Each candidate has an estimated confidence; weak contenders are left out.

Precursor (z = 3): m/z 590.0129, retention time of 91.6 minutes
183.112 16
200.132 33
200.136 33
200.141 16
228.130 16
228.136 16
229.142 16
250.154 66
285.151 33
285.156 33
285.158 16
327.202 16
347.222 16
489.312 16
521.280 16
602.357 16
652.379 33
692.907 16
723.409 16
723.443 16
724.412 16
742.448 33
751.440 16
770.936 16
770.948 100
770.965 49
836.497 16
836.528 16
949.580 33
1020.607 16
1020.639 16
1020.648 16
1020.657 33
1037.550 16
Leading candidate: NLGVGIGHALLAYAASLK
Est. probability: 0.99
Formula: C81H134N22O22
Precursor error: +7.1 ppm
Intensity explained: 42%
Bond coverage: 10 of 17
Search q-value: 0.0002
Protein: Adenylosuccinate lyase (CHLRE_13g565450v5, A0A2K3CZ88)
Stretches of unproven order: N1-L2, G5-H8, S16-K18
Annotation: 770.948 -> y16++, 285.156 -> b3, 652.379 -> y6, 742.448 -> y15++, 949.580 -> y9, 200.141 -> a2, 228.136 -> b2, 347.222 -> y3, 489.312 -> y5, 692.907 -> y14++, 723.409 -> y7, 836.497 -> y8, 1020.607 -> y10

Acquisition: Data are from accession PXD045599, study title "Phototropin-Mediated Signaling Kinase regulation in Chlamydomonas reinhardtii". Sample organism: Chlamydomonas reinhardtii. The proteins were cleaved with trypsin. Measurements were performed with TripleTOF 5600 as the instrument.